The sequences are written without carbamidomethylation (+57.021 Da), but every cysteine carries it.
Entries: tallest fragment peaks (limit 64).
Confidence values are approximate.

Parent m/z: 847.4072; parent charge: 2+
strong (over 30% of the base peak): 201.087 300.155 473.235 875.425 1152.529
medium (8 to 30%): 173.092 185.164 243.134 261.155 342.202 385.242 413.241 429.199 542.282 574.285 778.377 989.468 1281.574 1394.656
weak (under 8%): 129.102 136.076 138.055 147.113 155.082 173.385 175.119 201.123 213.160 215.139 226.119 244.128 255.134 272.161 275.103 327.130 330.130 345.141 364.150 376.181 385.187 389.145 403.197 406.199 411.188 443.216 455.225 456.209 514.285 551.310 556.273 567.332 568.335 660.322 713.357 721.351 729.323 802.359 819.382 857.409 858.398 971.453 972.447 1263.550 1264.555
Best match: AEVIEYNPGFTPDNK (very high)
Modified residues: none
Theoretical neutral mass: 1692.7995 Da
Share of listed intensity explained: 87%
Interpreted peaks:
875.425: y8
300.155: b3
201.087: b2
473.235: y4
1152.529: y10
574.285: y5
1281.574: y11
989.468: y9
173.092: a2
243.134: internal IE
413.241: b4
542.282: b5
185.164: internal VI-28
778.377: y7
1394.656: y12
261.155: y2
385.242: a4
342.202: internal EVI
136.076: Y immonium
129.102: y1-18
455.225: y4-18
403.197: internal PGFT
272.161: a3
155.082: internal PG
1264.555: y11-17
213.160: internal VI
858.398: y8-17
147.113: y1
972.447: y9-17
514.285: a5
215.139: internal IE-28
556.273: y5-18
406.199: internal IEY
376.181: y3
327.130: internal PDN
456.209: y4-17
857.409: y8-18
244.128: y2-17
721.351: y6
802.359: b7-17
819.382: b7
971.453: y9-18

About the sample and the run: Recorded for this sample: organism: human gut microbiota; material: fecal microbes (stool). The peptides result from digestion with trypsin. Instrument used: Orbitrap Fusion. Fragmentation used: HCD.